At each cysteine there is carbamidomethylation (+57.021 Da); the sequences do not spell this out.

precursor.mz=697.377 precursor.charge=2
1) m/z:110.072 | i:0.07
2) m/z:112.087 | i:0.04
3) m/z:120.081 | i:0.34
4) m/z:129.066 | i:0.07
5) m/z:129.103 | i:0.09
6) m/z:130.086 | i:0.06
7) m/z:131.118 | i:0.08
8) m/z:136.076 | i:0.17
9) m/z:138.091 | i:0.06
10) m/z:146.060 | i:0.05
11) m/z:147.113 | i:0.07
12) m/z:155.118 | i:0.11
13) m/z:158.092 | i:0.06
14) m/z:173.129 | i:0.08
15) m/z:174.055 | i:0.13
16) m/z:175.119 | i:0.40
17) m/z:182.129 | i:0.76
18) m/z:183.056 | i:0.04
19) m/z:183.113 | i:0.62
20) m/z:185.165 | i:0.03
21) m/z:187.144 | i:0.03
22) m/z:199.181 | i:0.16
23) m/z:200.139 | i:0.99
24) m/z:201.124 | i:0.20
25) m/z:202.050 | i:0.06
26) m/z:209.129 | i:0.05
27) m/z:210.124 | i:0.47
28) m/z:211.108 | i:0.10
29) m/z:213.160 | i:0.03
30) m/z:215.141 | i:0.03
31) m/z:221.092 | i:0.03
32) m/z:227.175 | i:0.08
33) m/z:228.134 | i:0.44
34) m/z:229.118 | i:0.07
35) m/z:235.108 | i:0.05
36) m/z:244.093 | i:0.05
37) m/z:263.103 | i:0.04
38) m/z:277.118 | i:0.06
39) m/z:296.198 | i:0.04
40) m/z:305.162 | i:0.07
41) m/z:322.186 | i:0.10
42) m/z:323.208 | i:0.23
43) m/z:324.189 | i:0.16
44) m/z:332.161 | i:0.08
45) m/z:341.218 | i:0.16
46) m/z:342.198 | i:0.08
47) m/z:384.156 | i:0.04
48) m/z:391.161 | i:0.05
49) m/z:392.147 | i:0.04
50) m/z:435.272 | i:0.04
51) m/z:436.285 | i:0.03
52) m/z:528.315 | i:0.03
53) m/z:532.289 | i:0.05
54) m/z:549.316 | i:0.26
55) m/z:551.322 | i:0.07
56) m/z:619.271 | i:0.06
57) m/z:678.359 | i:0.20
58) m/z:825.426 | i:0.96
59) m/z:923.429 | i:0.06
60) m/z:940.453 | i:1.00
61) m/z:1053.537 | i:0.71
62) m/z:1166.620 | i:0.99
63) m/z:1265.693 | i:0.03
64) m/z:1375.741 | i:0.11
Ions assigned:
Imm-R-17	112.087
Imm-F	120.081
y1-17	158.092
y1	175.119
int(VL-28)	185.165
int(LL-28)	199.181
a2	200.139
int(LD-28)	201.124
b2-18	210.124
b2-17	211.108
int(VL)	213.160
int(LL)	227.175
b2	228.134
int(LD)	229.118
int(DF-28)	235.108
int(EN)	244.093
int(DF)	263.103
int(FE)	277.118
y2-17	305.162
y2	322.186
b3-18	323.208
b3-17	324.189
b3	341.218
int(FEN)	391.161
int(DFE)	392.147
y3	435.272
y4-17	532.289
y4	549.316
b5-18	551.322
y5	678.359
y6	825.426
y7-17	923.429
y7	940.453
y8	1053.537
y9	1166.620
y10	1265.693
Hits:
  QVLLDFENLFR (0.99)
Modified residues: none | Chemical formula: C65H100N16O18 | Calculated monoisotopic mass: 1392.7402 Da

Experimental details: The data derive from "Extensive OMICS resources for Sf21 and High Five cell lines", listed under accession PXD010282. The study covers Spodoptera frugiperda and Trichoplusia ni. Protease: trypsin. Charge deconvolution was applied to those fragments whose charge was readable.